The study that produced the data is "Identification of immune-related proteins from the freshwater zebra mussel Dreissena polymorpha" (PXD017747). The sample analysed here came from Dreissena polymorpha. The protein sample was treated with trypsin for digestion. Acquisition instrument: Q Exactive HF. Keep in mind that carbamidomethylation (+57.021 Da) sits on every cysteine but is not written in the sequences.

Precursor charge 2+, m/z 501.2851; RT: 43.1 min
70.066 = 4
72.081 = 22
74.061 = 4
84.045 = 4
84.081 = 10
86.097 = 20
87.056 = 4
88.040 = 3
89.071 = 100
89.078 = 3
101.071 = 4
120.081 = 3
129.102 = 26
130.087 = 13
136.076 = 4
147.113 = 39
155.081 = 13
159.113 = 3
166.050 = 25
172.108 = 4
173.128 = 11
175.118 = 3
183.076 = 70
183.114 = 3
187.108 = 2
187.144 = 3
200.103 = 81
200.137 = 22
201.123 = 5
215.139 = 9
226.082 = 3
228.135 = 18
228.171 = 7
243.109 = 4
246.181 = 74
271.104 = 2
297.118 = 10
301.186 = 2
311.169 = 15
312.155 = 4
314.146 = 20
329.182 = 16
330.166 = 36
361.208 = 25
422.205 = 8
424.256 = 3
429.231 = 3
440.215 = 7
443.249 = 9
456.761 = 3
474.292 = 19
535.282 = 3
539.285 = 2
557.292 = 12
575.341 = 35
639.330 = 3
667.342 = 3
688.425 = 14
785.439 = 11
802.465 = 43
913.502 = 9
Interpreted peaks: y1 147.113; y2 246.181; y3 361.208; y4 474.292; y5 575.341; y6 688.425; y7 802.465; b2 200.103; b3 314.146; y1-18 129.102; y1-17 130.087; y2-18 228.171; y7-17 785.439; y8-17 913.502; y8-18(2+) 456.761; b2-17 183.076; b3-17 297.118; a2 172.108; internal LT-28 187.144; internal NL-28 200.137; internal LT 215.139; internal NL 228.135; internal QN 243.109; internal NLT-18 311.169; internal TLD-18 312.155; internal NLT 329.182; internal TLD 330.166; internal TLDV 429.231; internal LTLD 443.249; imm. V 72.081; imm. T 74.061; imm. Q-17 84.045; imm. K-17 84.081; imm. L/I 86.097; imm. N 87.056; imm. D 88.040; imm. Q 101.071
Top hit: AQNLTLDVK
P(correct): 99%
Lower-ranked matches: n/a
Molecular formula: C43H76N12O15
Precursor mass error: +0.3 ppm
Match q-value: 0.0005
Precursor neutral mass: 1000.556 Da